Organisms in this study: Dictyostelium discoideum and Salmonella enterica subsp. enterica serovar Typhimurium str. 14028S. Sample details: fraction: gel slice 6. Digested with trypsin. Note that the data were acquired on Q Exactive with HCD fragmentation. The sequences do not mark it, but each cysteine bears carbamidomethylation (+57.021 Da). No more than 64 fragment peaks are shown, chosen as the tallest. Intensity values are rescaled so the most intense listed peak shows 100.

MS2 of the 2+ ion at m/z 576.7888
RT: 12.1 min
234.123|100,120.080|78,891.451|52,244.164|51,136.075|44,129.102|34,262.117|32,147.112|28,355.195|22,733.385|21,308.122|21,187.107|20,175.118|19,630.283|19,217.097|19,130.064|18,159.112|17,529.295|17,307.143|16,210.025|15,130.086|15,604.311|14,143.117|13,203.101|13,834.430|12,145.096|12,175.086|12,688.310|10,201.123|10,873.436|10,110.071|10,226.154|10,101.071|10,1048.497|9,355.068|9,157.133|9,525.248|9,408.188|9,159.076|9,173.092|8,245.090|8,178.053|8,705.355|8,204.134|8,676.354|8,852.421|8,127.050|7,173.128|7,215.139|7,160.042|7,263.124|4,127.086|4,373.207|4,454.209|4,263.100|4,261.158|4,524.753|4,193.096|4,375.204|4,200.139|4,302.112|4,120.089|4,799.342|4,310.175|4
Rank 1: NFGTGFGVQ[Deamidated]PK
How sure: 99%
Formula: C53H77N13O16
Precursor error: +1.7 ppm
Protein match: Large ribosomal subunit protein eL8 (rpl7a, Q54ZD1)
Taxon: Dictyostelium discoideum
Interpreted peaks: 120.080 = F immonium, 129.102 = y(1)-H2O, 130.086 = y(1)-NH3, 147.112 = y(1), 159.076 = internal GT, 226.154 = y(2)-H2O, 234.123 = a(2), 244.164 = y(2), 245.090 = b(2)-NH3, 262.117 = b(2), 302.112 = b(3)-NH3, 355.195 = y(3)-H2O, 373.207 = y(3), 529.295 = y(5), 733.385 = y(7), 834.430 = y(8), 873.436 = y(9)-H2O, 891.451 = y(9)